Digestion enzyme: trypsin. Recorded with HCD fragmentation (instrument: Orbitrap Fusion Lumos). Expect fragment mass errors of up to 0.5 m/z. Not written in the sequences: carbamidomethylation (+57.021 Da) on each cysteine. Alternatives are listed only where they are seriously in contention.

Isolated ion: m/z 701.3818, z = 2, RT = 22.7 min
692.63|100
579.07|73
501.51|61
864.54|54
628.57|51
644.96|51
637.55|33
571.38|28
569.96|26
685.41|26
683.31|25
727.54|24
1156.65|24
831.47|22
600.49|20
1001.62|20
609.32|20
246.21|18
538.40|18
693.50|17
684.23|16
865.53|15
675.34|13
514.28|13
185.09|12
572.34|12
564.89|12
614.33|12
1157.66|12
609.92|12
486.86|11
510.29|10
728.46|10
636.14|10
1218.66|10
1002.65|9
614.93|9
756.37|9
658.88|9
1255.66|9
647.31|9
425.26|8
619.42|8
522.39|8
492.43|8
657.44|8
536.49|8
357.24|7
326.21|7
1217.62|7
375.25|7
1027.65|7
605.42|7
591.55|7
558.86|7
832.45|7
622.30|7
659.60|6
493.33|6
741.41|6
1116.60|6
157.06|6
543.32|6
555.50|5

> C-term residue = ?
Lysine, K.

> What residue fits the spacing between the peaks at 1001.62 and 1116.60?
The gap equals 114.98 and corresponds to aspartate (D), which has a residue mass of 115.03.

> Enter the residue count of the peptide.
Its length is 12 residues.

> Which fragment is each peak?
157.06 = a2, 185.09 = b2, 246.21 = y2, 357.24 = y3-H2O, 375.25 = y3, 492.43 = y8-H2O++, 501.51 = y8++, 510.29 = a5, 514.28 = b9++, 538.40 = b5, 558.86 = y9++, 571.38 = y5, 572.34 = y5 isotope, 579.07 = b10++, 600.49 = y10-H2O++, 609.32 = y10++, 628.57 = b11++, 644.96 = y11++, 647.31 = a6, 657.44 = b6-H2O, 675.34 = b6, 692.63 = parent-H2O++, 727.54 = y6, 728.46 = y6 isotope, 831.47 = b7, 832.45 = b7 isotope, 864.54 = y7, 865.53 = y7 isotope, 1001.62 = y8, 1002.65 = y8 isotope, 1027.65 = b9, 1116.60 = y9, 1156.65 = b10, 1157.66 = b10 isotope, 1217.62 = y10, 1255.66 = b11

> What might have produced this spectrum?
IATDHHRPVEVK
Conf.: 0.99

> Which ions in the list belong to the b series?
b2, b5, b6, b7, b9, b10 and b11.

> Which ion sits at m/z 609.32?
The peak at m/z 609.32 belongs to y10++, i.e. the last 10 residues (TDHHRPVEVK), charge 2+.

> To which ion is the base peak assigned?
m/z 692.63: parent-H2O++, the whole peptide after loss of water.

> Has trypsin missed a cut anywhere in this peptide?
None present.